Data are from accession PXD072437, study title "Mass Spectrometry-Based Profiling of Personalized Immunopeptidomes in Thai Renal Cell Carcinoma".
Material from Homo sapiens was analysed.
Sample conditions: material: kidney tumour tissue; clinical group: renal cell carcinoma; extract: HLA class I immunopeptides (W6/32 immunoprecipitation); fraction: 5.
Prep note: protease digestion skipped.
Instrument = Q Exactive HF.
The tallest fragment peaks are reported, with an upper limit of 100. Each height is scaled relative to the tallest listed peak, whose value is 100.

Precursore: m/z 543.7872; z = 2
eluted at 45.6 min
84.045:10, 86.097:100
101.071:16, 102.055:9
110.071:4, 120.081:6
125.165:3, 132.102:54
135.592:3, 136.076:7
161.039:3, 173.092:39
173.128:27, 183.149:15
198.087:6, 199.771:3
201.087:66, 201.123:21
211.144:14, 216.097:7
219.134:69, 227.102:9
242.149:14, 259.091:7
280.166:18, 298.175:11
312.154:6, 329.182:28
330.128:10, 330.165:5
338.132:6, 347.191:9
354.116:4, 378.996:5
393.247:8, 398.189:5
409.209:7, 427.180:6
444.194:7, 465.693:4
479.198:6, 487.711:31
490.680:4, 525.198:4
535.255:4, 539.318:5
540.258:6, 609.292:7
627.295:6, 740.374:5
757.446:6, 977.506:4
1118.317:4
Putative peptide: AEEPLSIQSL [0.99]
Molecular formula: C47H79N11O18 | Intensity explained: 78% | Cleavages seen: 8 of 9 | Observed mass: 1085.560 Da | Order not shown by the fragments: A1-E2
Annotated peaks: 132.102 [y1], 219.134 [y2], 347.191 [y3], 757.446 [y7], 201.087 [b2], 330.128 [b3], 427.180 [b4], 540.258 [b5], 627.295 [b6], 740.374 [b7], 201.123 [y2-H2O], 329.182 [y3-H2O], 330.165 [y3-NH3], 609.292 [b6-H2O], 173.092 [a2], 183.149 [internal PL-CO], 198.087 [internal QS-H2O], 211.144 [internal PL], 216.097 [internal QS], 227.102 [internal EP], 242.149 [internal IQ], 259.091 [internal EE], 280.166 [internal PLS-H2O], 298.175 [internal PLS], 539.318 [internal PLSIQ], 84.045 [E-H2O immonium], 86.097 [L/I immonium], 101.071 [Q immonium], 102.055 [E immonium]